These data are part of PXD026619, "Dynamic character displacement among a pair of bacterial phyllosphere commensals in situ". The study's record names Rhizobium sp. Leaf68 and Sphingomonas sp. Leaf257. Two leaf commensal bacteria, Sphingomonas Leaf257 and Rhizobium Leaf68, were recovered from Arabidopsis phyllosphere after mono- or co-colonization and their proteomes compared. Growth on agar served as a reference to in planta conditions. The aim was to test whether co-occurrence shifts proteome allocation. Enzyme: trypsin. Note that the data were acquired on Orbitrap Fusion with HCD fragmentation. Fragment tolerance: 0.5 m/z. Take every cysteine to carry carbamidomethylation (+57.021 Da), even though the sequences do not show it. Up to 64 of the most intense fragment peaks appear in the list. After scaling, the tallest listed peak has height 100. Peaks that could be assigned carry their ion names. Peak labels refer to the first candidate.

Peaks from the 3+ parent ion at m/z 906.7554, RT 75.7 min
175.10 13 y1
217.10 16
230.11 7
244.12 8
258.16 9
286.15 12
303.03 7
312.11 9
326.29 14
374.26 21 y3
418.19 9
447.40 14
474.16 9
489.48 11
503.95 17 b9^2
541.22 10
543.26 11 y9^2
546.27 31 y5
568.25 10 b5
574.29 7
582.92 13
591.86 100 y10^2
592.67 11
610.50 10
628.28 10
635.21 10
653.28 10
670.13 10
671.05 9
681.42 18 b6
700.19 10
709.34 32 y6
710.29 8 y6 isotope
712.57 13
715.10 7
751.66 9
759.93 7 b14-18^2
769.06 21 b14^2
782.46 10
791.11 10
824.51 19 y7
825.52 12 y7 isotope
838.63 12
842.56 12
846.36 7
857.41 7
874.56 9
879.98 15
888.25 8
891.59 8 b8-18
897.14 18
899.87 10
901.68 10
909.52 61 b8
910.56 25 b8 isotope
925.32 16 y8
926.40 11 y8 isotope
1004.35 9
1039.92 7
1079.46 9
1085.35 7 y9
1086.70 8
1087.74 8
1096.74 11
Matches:
- GPLHYIDIPIDTNSPCTDYGDQAR (99%)
Mods: only the fixed ones
Monoisotopic mass: 2717.2391 Da
Mass error: +1.9 ppm
Explained intensity: 50%
Bond coverage: 12 of 23
Measured neutral mass: 2717.244 Da